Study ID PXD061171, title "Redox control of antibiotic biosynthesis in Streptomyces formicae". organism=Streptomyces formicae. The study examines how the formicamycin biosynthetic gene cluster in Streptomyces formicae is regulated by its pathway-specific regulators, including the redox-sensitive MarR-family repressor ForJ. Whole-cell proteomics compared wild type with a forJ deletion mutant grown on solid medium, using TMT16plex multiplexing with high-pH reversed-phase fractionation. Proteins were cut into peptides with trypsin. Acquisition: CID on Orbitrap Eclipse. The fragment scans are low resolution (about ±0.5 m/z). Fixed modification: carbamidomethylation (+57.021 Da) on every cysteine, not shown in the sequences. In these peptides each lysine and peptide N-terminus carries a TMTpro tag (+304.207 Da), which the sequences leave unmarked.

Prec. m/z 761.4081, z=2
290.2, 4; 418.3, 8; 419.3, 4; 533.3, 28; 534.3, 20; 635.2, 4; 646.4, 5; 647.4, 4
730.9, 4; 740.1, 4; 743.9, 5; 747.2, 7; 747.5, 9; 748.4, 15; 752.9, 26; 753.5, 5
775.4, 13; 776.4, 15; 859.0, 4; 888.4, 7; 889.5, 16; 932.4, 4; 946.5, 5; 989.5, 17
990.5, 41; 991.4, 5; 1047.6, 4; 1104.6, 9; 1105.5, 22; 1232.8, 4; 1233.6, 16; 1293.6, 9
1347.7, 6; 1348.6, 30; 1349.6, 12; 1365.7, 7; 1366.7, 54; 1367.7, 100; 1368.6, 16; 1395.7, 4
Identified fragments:
y2: 290.2
y7: 747.2
y9: 989.5
y10: 1104.6
b1: 418.3
b2: 533.3
b3: 646.4
b4: 775.4
b5: 888.4
b9: 1232.8
b10: 1347.7
Likeliest peptide: IDLEIGTGEDR 0.99
Modified residues: only the fixed ones; Formula: C58[13C]7H109N15[15N]2O24; Monoisotopic mass: 1520.8007 Da; Precursor error: +0.6 ppm; Protein: Cellulosomal protein (KY5_6410c, A0A291QIP1); Residues: 180-190; Species: Streptomyces formicae; Precursor neutral mass: 1520.802 Da; Stretches of unproven order: G6-E9